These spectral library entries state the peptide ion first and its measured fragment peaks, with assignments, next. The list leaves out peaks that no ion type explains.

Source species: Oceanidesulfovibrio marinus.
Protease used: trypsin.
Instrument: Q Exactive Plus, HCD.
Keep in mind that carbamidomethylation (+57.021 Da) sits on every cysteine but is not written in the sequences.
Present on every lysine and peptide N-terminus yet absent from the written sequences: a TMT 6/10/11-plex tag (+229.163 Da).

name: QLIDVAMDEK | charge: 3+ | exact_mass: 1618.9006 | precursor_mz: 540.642
m/z, Abund, label
104.053, 34, imm. M
171.113, 2, VA internal
175.090, 11, AM-CO internal
187.107, 6, DV-CO internal
203.085, 5, AM internal
215.102, 3, DV internal
217.082, 4, DE-CO internal
219.080, 4, MD-CO internal
229.118, 7, ID internal
230.170, 22, tag ion
244.157, 3, y2-H2O^2
245.076, 5, DE internal
247.074, 9, MD internal
318.111, 4, AMD internal
358.228, 13, b1
376.198, 3, y4^2
376.275, 52, y1
443.319, 2, a2
471.312, 26, b2
487.307, 9, y2-H2O
505.317, 50, y2
518.765, 2, y7^2
584.396, 13, b3
602.334, 6, y3-H2O
620.344, 70, y3
699.423, 100, b4
733.374, 3, y4-H2O
751.385, 28, y4
770.496, 2, a5
798.491, 34, b5
822.422, 9, y5
869.528, 29, b6
Est. probability: 0.99

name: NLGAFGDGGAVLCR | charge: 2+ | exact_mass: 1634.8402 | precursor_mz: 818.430
m/z, Abund, label
158.092, 6, y1-NH3
175.119, 39, y1
230.170, 90, tag ion
316.219, 10, a1
318.122, 22, y2-NH3
344.213, 65, b1
429.301, 22, a2
431.207, 13, y3-NH3
448.232, 7, y3
457.297, 39, b2
514.318, 20, b3
557.360, 5, a4
585.354, 33, b4
732.379, 100, y7
789.443, 6, b6
809.428, 15, p-H2O^2
809.913, 30, p-NH3^2
904.476, 58, b7
961.485, 7, b8
1018.508, 7, b9
1051.495, 14, y10
1089.551, 14, b10
1122.537, 7, y11
1179.556, 28, y12
1188.627, 12, b11
1292.648, 12, y13
1301.698, 6, b12
1461.732, 6, b13
Est. probability: 0.99

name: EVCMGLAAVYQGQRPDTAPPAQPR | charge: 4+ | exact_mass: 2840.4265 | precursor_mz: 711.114
m/z, Abund, label
104.053, 13, imm. M
136.076, 31, imm. Y
175.119, 11, y1
230.170, 50, tag ion
333.190, 27, y6^2
359.213, 17, b1
568.321, 19, y5
618.311, 25, b3
665.373, 30, y6
695.861, 39, y13^2
751.381, 15, y14-NH3^2
759.893, 39, y14^2
806.373, 99, b5
837.459, 16, y8
841.424, 100, y15^2
890.959, 40, y16^2
919.457, 29, b6
926.477, 46, y17^2
961.994, 29, y18^2
990.494, 14, b7
1061.532, 18, b8
Est. probability: 0.99

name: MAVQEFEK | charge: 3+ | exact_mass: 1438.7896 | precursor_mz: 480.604
m/z, Abund, label
101.071, 19, imm. Q
102.055, 20, imm. E
120.081, 100, imm. F
230.170, 30, tag ion
244.157, 9, y2-H2O^2
249.123, 8, EF-CO internal
258.108, 6, QE internal
277.118, 5, EF internal
361.210, 10, b1
376.275, 88, y1
432.247, 51, b2
487.308, 17, y2-H2O
503.320, 6, a3
505.317, 84, y2
531.315, 58, b3
631.377, 4, a4
652.386, 30, y3
659.374, 24, b4
760.422, 4, a5
763.418, 5, y4-H2O
771.391, 4, b5-NH3
781.429, 13, y4
788.416, 23, b5
Est. probability: 0.99

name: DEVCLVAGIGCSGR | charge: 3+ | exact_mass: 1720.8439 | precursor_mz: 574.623
m/z, Abund, label
102.055, 5, imm. E
112.087, 6, imm. R-NH3
133.043, 18, imm. C(cam)
158.092, 13, y1-NH3
175.119, 100, y1
230.170, 43, tag ion
474.239, 7, b2
536.224, 34, y5
649.306, 7, y6
706.330, 30, y7
733.339, 34, b4
777.367, 30, y8
846.424, 25, b5
876.434, 6, y9
Est. probability: 0.99